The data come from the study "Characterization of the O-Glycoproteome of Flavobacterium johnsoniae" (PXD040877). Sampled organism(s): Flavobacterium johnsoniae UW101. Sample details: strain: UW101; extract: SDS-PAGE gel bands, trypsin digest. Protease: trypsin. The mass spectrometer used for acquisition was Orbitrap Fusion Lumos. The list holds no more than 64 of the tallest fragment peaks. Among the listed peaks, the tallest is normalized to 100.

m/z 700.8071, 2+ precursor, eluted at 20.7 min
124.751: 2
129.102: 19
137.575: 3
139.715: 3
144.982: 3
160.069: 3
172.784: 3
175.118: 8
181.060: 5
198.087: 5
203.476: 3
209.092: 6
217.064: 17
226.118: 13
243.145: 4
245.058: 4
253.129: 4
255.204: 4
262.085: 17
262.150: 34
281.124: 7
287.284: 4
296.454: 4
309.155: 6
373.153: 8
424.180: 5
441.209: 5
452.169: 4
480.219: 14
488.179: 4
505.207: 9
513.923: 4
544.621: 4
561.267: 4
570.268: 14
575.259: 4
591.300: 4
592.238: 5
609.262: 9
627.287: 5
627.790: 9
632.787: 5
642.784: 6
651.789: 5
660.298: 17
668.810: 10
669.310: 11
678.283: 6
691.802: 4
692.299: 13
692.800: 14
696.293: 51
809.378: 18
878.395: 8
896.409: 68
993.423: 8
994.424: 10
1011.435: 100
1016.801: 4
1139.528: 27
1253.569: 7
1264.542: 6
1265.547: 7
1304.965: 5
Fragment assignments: y1 +R (175.12); y2 +S (262.15); y3 +W(diox) (480.22); y4 +E (609.26); y5 +S (696.29); y6 +I (809.38); y7 +S (896.41); y8 +D (1011.44); y9 +K (1139.53); y9^2 (570.27); y10 +N (1253.57); y10^2 (627.29); b2 +M(ox)N (262.09); b4 +KD (505.21); b5 +S (592.24); y5-H2O (678.28); y7-H2O (878.40); y8-H2O (993.42); y9-H2O^2 (561.27); b2-CH4SO (198.09); b2-NH3 (245.06); b3-NH3 (373.15); b4-CH4SO (441.21); b4-NH3 (488.18); p-CH4SO^2 (668.81); p-H2O^2 (691.80); p-NH3^2 (692.30); internal-NK (243.15); p-CH4SO^2 isotope (669.31); p-NH3^2 isotope (692.80); y8-H2O isotope (994.42)
Possible identities:
1) M(ox)NKDSISEW(diox)SR: fairly high, 90%
PTMs: oxidation on M1 and dioxidation on W9; Molecular formula: C56H89N17O23S; Calculated mass: 1399.6038 Da; Error: -3.0 ppm; Bond coverage: 10 of 10; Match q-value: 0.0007; Source protein: DUF2911 domain-containing protein (Fjoh_2778, A5FG64); Protein positions: 270-280; Stretches of unproven order: none